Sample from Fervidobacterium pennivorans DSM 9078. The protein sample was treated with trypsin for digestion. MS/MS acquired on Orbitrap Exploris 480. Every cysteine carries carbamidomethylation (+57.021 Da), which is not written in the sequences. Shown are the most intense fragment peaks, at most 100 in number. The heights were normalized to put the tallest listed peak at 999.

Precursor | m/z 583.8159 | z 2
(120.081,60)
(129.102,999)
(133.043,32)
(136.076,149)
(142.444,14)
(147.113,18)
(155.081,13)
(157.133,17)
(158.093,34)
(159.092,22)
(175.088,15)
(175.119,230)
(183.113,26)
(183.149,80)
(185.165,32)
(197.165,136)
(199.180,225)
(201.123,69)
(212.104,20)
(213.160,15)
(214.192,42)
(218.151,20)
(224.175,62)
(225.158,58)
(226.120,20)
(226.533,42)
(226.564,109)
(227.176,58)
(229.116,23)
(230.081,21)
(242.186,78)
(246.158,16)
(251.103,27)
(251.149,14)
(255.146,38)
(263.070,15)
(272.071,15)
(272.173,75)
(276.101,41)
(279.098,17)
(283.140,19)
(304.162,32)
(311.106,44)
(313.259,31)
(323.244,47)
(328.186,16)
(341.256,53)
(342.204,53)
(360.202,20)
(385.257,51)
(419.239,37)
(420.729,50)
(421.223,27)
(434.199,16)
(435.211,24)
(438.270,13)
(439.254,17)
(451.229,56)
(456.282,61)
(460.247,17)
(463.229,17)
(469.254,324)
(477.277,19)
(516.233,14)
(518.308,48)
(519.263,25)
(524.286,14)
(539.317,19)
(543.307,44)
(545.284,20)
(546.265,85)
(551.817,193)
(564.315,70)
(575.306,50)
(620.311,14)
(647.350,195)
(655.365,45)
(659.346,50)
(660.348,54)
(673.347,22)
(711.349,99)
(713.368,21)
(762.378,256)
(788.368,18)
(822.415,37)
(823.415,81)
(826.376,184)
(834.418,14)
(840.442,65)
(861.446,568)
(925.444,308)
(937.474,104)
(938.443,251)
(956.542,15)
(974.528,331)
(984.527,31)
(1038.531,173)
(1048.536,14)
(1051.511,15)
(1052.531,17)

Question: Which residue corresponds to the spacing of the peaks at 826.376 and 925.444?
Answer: Here the gap is 99.068, a match for valine (V) with its residue mass of 99.068.

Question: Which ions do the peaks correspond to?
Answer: 175.12 = y1 +R; 304.16 = y2 +E; 451.23 = y3 +F; 564.32 = y4 +I; 711.35 = y5 +M(+15.99); 826.38 = y6 +D; 925.44 = y7 +V; 463.23 = y7^2; 1038.53 = y8 +L; 242.19 = b2 +KL; 341.26 = b3 +V; 456.28 = b4 +D; 158.09 = y1-NH3; 434.20 = y3-NH3; 647.35 = y5-CH4SO; 762.38 = y6-CH4SO; 861.45 = y7-CH4SO; 974.53 = y8-CH4SO; 224.18 = b2-H2O; 225.16 = b2-NH3; 323.24 = b3-H2O; 438.27 = b4-H2O; 439.25 = b4-NH3; 539.32 = b5-CH4SO; 214.19 = a2; 313.26 = a3; 551.82 = parent-CH4SO^2; 575.31 = parent-NH3^2; 328.19 = internal LVD; 120.08 = immonium F

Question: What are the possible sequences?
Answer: KLVDM(+15.99)IFER
Probability correct: 99%
Probable co-eluting peptide: LIDYIGENAR/2 at m/z 582.31, with 227.18 = b2; 246.16 = y2; 342.20 = b3; 360.20 = y3; 546.27 = y5; 659.35 = y6; 822.42 = y7